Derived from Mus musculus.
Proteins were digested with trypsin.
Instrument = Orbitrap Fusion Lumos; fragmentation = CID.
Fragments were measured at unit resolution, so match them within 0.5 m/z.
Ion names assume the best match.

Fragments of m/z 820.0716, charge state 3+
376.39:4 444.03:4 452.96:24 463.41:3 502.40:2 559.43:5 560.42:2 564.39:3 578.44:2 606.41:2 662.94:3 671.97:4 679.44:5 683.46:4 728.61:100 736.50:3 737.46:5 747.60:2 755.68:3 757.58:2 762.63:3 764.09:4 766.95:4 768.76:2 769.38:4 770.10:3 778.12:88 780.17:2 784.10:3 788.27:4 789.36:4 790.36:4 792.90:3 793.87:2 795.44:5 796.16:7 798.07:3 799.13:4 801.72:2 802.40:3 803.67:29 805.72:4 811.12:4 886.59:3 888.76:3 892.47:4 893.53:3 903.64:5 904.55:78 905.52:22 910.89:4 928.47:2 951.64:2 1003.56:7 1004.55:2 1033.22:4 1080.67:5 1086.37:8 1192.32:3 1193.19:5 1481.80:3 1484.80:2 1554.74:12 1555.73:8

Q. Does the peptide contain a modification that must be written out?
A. Yes, it is modified: a TMT 6/10/11-plex tag on the N-terminus, oxidation on M1, carbamidomethylation on C3 and a TMT 6/10/11-plex tag on K17.

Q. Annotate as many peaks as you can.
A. 376.39 (y1), 463.41 (y2), 578.44 (y3), 679.44 (y4), 904.55 (y6), 452.96 (y6²⁺), 1003.56 (y7), 502.40 (y7²⁺), 803.67 (y12²⁺), 737.46 (b4), 671.97 (b9²⁺), 728.61 (b10²⁺), 1554.74 (b11), 778.12 (b11²⁺), 886.59 (y6-H2O), 905.52 (y6 isotope), 1004.55 (y7 isotope), 1555.73 (b11 isotope)

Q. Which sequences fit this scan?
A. (+229.16)-M(+15.99)AC(+57.02)EDQFTNLVPQTDSK(+229.16) [99%]

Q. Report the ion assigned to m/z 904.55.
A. The peak at m/z 904.55 is y6: the last 6 residues (PQTDSK), charge 1+.

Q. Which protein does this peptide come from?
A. Aldehyde oxidase 3 (Aox3, G3X982), residues 1309 to 1325.

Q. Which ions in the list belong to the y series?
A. y1, y2, y3, y4, y6, y7 and y12.